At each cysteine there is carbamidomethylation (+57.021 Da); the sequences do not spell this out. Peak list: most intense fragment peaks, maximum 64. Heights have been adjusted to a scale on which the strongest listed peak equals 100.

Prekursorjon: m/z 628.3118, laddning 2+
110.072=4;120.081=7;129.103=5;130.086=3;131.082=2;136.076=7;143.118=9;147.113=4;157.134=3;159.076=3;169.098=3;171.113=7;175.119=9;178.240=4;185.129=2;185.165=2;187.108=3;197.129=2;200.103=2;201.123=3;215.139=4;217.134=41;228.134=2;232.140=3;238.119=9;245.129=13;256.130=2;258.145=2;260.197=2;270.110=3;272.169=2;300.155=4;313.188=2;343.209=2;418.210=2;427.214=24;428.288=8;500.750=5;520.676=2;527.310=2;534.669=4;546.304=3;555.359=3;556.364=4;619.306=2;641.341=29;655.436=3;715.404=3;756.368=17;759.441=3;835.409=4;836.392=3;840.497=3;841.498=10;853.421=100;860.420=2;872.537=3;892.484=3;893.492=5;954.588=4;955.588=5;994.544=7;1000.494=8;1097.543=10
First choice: GTPFPDGYVFR (confidence 0.99)
Explained intensity: 66%
Cleavages seen: 6 of 10
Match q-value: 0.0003
Stretches of unproven order: G1-T2, G7-F10
Peak identities: 853.421 -> y7, 217.134 -> PF-CO internal, 641.341 -> y5, 427.214 -> y7(2+), 756.368 -> y6, 245.129 -> PF internal, 1097.543 -> y9, 238.119 -> b3-H2O, 175.119 -> y1, 1000.494 -> y8, 136.076 -> imm(Y), 120.081 -> imm(F), 500.750 -> y8(2+), 835.409 -> y7-H2O, 836.392 -> y7-NH3, 159.076 -> b2, 270.110 -> PDG internal, 256.130 -> b3, 619.306 -> precursor-H2O(2+), 418.210 -> y7-H2O(2+), 131.082 -> a2, 228.134 -> a3
Likely co-fragmented peptide: GLELGEVVIAPR (2+, m/z 626.87): 171.113 -> b2, 300.155 -> b3, 343.209 -> y3, 555.359 -> y5, 840.497 -> y8

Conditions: The analysed material came from Moorella thermoacetica ATCC 39073. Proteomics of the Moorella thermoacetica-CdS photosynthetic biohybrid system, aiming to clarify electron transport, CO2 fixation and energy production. The sample: strain: ATCC 39073. Proteolysis was carried out with trypsin. Setup: Orbitrap Fusion Lumos, HCD.